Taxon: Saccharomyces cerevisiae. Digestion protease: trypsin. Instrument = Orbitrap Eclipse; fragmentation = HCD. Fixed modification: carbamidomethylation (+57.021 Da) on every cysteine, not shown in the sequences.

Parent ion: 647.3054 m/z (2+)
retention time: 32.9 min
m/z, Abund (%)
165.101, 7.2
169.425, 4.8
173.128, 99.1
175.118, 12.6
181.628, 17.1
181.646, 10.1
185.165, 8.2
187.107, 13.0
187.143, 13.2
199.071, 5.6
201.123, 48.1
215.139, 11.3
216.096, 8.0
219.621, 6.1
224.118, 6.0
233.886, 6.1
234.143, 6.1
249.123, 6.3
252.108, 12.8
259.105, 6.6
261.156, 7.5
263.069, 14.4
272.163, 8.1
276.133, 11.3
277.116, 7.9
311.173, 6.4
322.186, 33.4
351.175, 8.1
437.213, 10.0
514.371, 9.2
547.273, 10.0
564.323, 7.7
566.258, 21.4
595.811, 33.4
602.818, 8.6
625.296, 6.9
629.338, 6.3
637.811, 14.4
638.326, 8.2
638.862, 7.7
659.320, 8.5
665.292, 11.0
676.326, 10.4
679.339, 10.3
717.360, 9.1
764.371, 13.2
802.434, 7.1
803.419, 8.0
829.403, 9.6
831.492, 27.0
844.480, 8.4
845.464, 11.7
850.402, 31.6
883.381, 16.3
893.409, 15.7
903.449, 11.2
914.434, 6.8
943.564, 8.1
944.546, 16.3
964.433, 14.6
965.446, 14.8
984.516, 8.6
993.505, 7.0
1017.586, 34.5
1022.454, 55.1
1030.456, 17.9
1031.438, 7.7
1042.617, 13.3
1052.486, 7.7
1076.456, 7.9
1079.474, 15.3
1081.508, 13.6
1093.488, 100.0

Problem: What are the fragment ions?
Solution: 173.13 [a2]; 175.12 [y1]; 201.12 [b2]; 272.16 [b3]; 311.17 [b4-H2O]; 322.19 [y2]; 437.21 [y3]; 566.26 [y4]; 679.34 [y5]; 850.40 [y7]; 1022.45 [y9]; 1076.46 [y10-NH3]; 1093.49 [y10]

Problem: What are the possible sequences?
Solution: SIAGDGNIEDFR (99%)